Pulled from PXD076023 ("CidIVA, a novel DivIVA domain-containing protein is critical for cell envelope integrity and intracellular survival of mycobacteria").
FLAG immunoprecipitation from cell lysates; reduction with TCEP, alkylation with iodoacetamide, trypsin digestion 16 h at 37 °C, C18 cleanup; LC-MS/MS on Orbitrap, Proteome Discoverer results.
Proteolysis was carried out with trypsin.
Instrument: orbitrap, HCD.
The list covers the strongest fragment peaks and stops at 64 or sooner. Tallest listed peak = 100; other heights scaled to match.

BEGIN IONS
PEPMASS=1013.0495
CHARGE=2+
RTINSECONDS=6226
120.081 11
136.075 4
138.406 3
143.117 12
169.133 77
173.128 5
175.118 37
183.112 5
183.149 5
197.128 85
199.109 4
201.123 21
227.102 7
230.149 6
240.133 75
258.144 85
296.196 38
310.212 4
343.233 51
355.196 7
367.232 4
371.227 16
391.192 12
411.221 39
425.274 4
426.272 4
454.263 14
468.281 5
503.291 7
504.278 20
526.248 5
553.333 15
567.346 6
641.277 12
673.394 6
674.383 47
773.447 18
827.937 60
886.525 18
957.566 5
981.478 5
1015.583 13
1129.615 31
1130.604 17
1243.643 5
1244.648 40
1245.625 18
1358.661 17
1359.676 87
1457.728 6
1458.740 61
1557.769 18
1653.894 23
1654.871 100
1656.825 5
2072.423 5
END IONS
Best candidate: ISGLPVVDDDGALVGIITN(deam)R
Reliability: confident, 98%
PTMs: deamidation on N19 | Elemental formula: C88H149N23O31 | Theoretical neutral mass: 2024.0790 Da | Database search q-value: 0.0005 | Observed mass: 2024.084 Da | Residues whose order the peaks leave open: I1-S2, D10-G11, G15-I16, T18-N19
Interpreted peaks:
m/z 169.133: internal-PV-CO
m/z 173.128: a2
m/z 175.118: y1
m/z 183.112: b2-H2O
m/z 197.128: internal-PV
m/z 201.123: b2
m/z 230.149: a3
m/z 240.133: b3-H2O
m/z 258.144: b3
m/z 296.196: internal-PVV
m/z 310.212: internal-LPV
m/z 343.233: a4
m/z 355.196: internal-SGLP
m/z 367.232: internal-GLPV
m/z 371.227: b4
m/z 391.192: y3
m/z 411.221: internal-PVVD
m/z 468.281: b5
m/z 504.278: y4
m/z 526.248: internal-PVVDD
m/z 567.346: b6
m/z 641.277: internal-PVVDDD
m/z 674.383: y6
m/z 773.447: y7
m/z 827.937: y16^2
m/z 886.525: y8
m/z 957.566: y9
m/z 1129.615: y11
m/z 1244.648: y12
m/z 1359.676: y13
m/z 1458.740: y14
m/z 1654.871: y16